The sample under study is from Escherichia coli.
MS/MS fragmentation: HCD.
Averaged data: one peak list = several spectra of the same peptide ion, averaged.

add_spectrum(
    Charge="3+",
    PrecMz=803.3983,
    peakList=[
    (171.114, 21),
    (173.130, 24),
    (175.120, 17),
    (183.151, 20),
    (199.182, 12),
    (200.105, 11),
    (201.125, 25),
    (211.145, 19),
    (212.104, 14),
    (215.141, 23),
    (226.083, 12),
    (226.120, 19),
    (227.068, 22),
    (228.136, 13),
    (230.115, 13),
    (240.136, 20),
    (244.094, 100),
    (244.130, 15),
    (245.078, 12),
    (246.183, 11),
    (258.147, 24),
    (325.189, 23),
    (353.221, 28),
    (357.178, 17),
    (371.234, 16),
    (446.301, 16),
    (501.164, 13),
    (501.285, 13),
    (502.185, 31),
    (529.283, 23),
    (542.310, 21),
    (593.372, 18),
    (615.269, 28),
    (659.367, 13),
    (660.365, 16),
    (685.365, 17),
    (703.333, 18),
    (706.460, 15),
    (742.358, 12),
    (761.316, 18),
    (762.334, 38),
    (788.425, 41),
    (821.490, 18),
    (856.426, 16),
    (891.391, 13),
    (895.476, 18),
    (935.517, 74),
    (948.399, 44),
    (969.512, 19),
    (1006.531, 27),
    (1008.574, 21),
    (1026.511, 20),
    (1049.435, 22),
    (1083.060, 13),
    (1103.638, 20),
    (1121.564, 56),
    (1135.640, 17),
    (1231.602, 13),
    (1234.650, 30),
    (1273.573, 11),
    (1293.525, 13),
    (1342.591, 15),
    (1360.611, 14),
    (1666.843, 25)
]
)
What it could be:
  DQIFTHPSMSESLNDLFSLVK (prob. 99%)
Modifications: none; Elemental formula: C107H166N26O35S; Backbone bonds with an ion: 11 of 20; Protein: Probable pyridine nucleotide-disulfide oxidoreductase RclA (rclA, P77212); Species: Escherichia coli
Matched peaks:
215.14,y(4)-NH3^2
226.08,b(2)-H2O
227.07,b(2)-NH3
244.09,b(2)
246.18,y(2)
357.18,b(3)
446.30,y(4)
593.37,y(5)
706.46,y(6)
742.36,b(6)
821.49,y(7)
935.52,y(8)
1026.51,y(18)^2
1083.06,y(19)^2
1135.64,y(10)
1273.57,b(11)
1342.59,b(12)-H2O
1360.61,b(12)
1666.84,y(15)